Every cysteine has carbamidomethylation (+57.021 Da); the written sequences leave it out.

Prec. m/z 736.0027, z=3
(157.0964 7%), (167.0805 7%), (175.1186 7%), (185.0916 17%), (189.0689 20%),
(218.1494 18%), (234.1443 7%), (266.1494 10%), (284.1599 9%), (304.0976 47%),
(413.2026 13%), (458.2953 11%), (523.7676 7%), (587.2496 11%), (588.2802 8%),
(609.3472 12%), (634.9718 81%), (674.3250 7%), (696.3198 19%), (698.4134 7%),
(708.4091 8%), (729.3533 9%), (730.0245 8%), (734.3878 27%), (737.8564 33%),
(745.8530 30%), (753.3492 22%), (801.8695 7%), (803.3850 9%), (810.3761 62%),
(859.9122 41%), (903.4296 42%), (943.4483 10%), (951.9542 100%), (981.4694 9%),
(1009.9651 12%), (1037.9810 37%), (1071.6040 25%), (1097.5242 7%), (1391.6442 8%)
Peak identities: 157.0964 (int(PS-CO)) | 167.0805 (int(PS-H2O)) | 185.0916 (int(PS)) | 189.0689 (b2) | 218.1494 (y2) | 266.1494 (int(PSV-H2O)) | 284.1599 (int(PSV)) | 304.0976 (b3) | 413.2026 (int(PSVE)) | 523.7676 (y9^2) | 587.2496 (b6) | 588.2802 (y10^2) | 634.9718 (y17^3) | 696.3198 (y12^2) | 745.8530 (y13^2) | 801.8695 (y14-NH3^2) | 810.3761 (y14^2) | 859.9122 (y15^2) | 903.4296 (y16^2) | 943.4483 (y17-NH3^2) | 951.9542 (y17^2) | 1037.9810 (y19^2) | 1391.6442 (y12)
Interpretation: MGDPSVEVTDENRDVSQEAK [99%]
PTMs: none
Molecular formula: C88H144N26O38S
Calculated mass: 2204.9856 Da
Intensity explained: 73%
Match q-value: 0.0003
Neutral mass: 2204.986 Da

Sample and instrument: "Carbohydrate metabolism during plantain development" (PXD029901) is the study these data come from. Species: Musa AAB Group. Sample details: material: fruit pulp; extract: phenol extraction, ammonium acetate precipitation, tryptic digest. Enzyme: trypsin. Note that the instrument was Q Exactive.